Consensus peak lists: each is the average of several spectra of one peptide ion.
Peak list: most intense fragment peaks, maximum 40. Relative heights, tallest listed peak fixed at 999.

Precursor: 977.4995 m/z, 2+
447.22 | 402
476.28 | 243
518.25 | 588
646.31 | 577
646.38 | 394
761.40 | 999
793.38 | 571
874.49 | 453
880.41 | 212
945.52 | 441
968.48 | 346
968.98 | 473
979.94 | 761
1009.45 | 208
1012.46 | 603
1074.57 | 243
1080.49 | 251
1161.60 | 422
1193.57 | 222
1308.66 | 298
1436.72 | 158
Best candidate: SPVYAQFSEALN[Deamidated]GLSTIR [high, 99%]
Molecular formula: C87H136N22O29 | Monoisotopic mass: 1952.9844 Da | Bonds covered: 10 of 17 | Order taken from the database: S1-Y4, G13-L14, S15-R18
Peak labels: y4 at 476.28; y6 at 646.38; y7 at 761.40; y8 at 874.49; y9 at 945.52; y10 at 1074.57; y11 at 1161.60; y12 at 1308.66; y13 at 1436.72; b4 at 447.22; b5 at 518.25; b6 at 646.31; b7 at 793.38; b8 at 880.41; b9 at 1009.45; b10 at 1080.49; b11 at 1193.57; parent-18(2+) at 968.48; parent-17(2+) at 968.98

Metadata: The sample is from Zea mays. The method of fragmentation was CID.